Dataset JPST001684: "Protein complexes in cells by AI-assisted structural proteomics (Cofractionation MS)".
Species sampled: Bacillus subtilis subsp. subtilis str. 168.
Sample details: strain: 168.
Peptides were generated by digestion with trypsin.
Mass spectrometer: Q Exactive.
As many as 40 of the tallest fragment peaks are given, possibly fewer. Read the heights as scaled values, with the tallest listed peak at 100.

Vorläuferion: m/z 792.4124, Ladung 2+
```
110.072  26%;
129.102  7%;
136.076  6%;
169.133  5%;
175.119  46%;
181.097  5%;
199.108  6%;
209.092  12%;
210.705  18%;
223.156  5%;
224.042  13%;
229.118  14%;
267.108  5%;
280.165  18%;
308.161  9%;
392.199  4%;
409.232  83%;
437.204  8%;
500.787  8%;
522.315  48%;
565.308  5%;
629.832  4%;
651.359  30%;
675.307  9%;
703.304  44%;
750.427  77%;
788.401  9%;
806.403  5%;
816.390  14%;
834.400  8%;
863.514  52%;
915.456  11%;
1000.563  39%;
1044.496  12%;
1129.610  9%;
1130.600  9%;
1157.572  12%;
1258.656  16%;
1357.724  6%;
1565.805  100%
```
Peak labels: y1 175.119, y3 409.232, y4 522.315, y5 651.359, y6 750.427, y7 863.514, y8 1000.563, y8++ 500.787, y9 1129.610, y9++ 565.308, y10 1258.656, y10++ 629.832, y11 1357.724, b7 834.400, b2-H2O 209.092, b3-H2O 308.161, b4-H2O 437.204, b6-H2O 703.304, b7-H2O 816.390, b8-H2O 915.456, b9-H2O 1044.496, a2 199.108, a7 806.403, internal VE 229.118, internal EH 267.108, immonium H 110.072
Interpretation: EPVEEHIVELPHR (near certain)
PTMs: none
Explained intensity: 73%
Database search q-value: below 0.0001
Organism: Bacillus subtilis
Precursor neutral mass: 1582.810 Da
Order not shown by the fragments: E1-P2, P11-H12